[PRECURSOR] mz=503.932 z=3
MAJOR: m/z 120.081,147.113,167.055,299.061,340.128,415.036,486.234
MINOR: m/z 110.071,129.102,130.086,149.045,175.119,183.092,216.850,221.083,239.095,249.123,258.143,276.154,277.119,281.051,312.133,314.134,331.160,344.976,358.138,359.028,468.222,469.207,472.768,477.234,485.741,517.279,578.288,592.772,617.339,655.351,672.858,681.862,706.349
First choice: FETVHQIHKQDK
ID confidence: strong
Mods: none
Matched intensity: 26%
Cleavages seen: 5 of 11
Protein: 55 kDa erythrocyte membrane protein (Mpp1, P70290)
Species: Mus musculus
Order taken from the database: T3-V4, H5-I7, H8-D11
Peak assignments: y1 +K at 147.113 | y5 at 655.351 | y8++ +HQI at 517.279 | y10++ +TV at 617.339 | y11++ +E at 681.862 | b2 +FE at 277.119 | b4 +TV at 477.234 | y1-H2O at 129.102 | y1-NH3 at 130.086 | y11-H2O++ at 672.858 | a2 at 249.123 | immonium H at 110.071 | immonium F at 120.081

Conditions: Sample source (organism): Mus musculus. Conditions of this sample: strain: C57BL/6; material: jejunum enterocytes. The digesting enzyme was trypsin. The spectra were recorded with HCD fragmentation.